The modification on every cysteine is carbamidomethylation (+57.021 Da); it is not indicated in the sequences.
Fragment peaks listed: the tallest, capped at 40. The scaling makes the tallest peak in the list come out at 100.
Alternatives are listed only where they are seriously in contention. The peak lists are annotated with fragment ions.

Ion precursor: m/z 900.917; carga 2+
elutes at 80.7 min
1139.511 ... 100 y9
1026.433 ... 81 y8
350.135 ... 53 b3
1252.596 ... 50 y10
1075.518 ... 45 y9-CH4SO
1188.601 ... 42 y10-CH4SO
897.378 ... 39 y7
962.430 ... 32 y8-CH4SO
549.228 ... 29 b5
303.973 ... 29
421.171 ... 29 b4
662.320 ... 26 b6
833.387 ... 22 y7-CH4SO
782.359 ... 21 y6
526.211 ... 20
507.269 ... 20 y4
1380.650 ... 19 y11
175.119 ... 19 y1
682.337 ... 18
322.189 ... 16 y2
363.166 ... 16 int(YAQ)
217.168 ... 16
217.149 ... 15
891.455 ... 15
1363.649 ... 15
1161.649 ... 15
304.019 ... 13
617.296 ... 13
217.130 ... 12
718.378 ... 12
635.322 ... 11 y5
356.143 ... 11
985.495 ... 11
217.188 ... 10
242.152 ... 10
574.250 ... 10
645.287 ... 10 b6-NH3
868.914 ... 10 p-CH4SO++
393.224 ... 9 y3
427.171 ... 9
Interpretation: ADYAQLLEDM(+15.99)QNAFR (very high, 99%)
Formula: C77H117N21O27S
Monoisotopic mass: 1799.8148 Da
Intensity explained: 73%
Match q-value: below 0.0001
Source protein: V-type proton ATPase catalytic subunit A (ATP6V1A, P31404)
Observed mass: 1799.819 Da
Order taken from the database: A1-Y3

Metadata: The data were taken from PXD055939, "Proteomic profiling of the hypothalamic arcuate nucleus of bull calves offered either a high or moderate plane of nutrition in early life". Organism: Bos taurus. Conditions of this sample: material: hypothalamic arcuate nucleus. The peptides result from digestion with trypsin. Run on Q Exactive HF, fragmented with HCD.